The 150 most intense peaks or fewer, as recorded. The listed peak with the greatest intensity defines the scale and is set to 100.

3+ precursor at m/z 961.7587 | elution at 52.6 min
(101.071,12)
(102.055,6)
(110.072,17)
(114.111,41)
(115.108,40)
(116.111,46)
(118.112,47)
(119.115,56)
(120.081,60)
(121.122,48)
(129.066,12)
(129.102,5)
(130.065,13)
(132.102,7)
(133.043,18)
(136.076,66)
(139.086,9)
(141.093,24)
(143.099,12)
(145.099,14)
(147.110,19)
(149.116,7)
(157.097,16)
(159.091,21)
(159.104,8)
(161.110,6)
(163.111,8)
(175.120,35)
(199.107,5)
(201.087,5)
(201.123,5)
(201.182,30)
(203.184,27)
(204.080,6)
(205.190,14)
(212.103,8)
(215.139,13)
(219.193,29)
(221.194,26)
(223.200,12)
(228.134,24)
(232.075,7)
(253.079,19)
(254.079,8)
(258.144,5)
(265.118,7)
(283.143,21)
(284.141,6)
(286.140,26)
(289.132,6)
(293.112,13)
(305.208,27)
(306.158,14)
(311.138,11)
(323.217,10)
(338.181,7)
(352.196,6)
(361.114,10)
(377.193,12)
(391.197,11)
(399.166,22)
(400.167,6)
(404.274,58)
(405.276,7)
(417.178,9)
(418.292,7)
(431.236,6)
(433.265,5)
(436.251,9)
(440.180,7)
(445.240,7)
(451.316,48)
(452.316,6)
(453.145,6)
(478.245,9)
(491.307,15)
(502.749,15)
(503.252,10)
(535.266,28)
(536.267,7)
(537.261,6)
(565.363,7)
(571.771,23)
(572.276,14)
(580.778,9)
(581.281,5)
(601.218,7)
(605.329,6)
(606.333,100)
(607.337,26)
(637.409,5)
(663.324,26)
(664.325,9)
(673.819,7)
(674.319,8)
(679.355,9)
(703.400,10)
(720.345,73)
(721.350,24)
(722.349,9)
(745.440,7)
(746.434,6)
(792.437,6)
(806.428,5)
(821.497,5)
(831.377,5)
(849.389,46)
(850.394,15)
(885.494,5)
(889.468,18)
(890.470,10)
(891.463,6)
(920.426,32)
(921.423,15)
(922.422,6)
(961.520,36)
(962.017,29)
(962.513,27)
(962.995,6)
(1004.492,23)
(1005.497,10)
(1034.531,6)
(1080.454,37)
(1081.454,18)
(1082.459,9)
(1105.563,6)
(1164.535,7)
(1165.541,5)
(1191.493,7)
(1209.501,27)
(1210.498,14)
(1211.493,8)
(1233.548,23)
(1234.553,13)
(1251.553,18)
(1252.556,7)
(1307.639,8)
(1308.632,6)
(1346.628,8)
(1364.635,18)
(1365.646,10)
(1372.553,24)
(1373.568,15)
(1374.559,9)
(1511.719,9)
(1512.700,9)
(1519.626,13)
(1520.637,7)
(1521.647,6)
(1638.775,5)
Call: [iTRAQ8plex]-VSDPWDC[Carbamidomethyl]SLFYEC[Carbamidomethyl]AEGGAGTAMR (secure)
Elemental formula: C116[13C]7H183N32[15N]O41S3
Calculated monoisotopic mass: 2882.2617 Da
Matched intensity: 61%
Cleavages seen: 21 of 22
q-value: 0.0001
Source protein: Peritrophin-44-like protein (C7M84_000706, A0A423TVS6)
Observed mass: 2882.254 Da
Specificity: one end was not made by the enzyme
Residues the ladder does not order: G17-A18
Matched peaks: 606.333 -> b3+; 720.345 -> y8+; 136.076 -> immonium Y; 404.274 -> b1+; 119.115 -> reporter; 121.122 -> reporter; 118.112 -> reporter; 116.111 -> reporter; 849.389 -> y9+; 114.111 -> reporter; 115.108 -> reporter; 1080.454 -> y11+; 175.120 -> y1+; 920.426 -> y10+; 535.266 -> y5+; 1209.501 -> y12+; 607.337 -> b3+ isotope; 663.324 -> y7+; 1372.553 -> y13+; 721.350 -> y8+ isotope; 1233.548 -> b8-H2O+; 1004.492 -> b6+; 399.166 -> int. DPW; 159.091 -> immonium W; 283.143 -> int. FY-CO; 133.043 -> immonium C(cam); 889.468 -> b5+; 1081.454 -> y11+ isotope; 1364.635 -> b9+; 1251.553 -> b8+; 491.307 -> b2+; 1373.568 -> y13+ isotope; 850.394 -> y9+ isotope; 921.423 -> y10+ isotope; 1210.498 -> y12+ isotope; 306.158 -> y2+; 293.112 -> int. YE; 1519.626 -> y14+; 1234.553 -> b8-H2O+ isotope; 377.193 -> y3+; 101.071 -> int. GA-CO; 129.066 -> int. GA; 311.138 -> int. FY; 703.400 -> b4+; 1005.497 -> b6+ isotope; 1365.646 -> b9+ isotope; 890.470 -> b5+ isotope; 361.114 -> int. EC[Carbamidomethyl]A; 1082.459 -> y11+ 2nd isotope; 722.349 -> y8+ 2nd isotope; 1511.719 -> b10+; 478.245 -> y4+; 664.325 -> y7+ isotope; 1346.628 -> b9-H2O+; 1211.493 -> y12+ 2nd isotope; 1520.637 -> y14+ isotope; 1252.556 -> b8+ isotope; 405.276 -> b1+ isotope; 536.267 -> y5+ isotope; 265.118 -> int. YE-CO; 232.075 -> int. C[Carbamidomethyl]A; 440.180 -> int. FYE; 1191.493 -> y12-H2O+; 1164.535 -> b7+; 204.080 -> int. C[Carbamidomethyl]A-CO; 102.055 -> immonium E; 284.141 -> int. PW; 1521.647 -> y14+ 2nd isotope; 400.167 -> int. DPW isotope; 453.145 -> int. YEC[Carbamidomethyl]; 922.422 -> y10+ 2nd isotope; 289.132 -> y2-NH3+; 831.377 -> y9-H2O+; 201.087 -> int. AE; 201.123 -> int. SL; 1165.541 -> b7+ isotope

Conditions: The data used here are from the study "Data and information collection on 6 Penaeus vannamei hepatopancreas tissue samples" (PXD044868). The sample was sourced from Penaeus vannamei. Experimental condition: material: hepatopancreas; treatment: white spot syndrome virus infection; time: 12 h post infection. For digestion, trypsin was used. For these measurements the instrument was Q Exactive HF.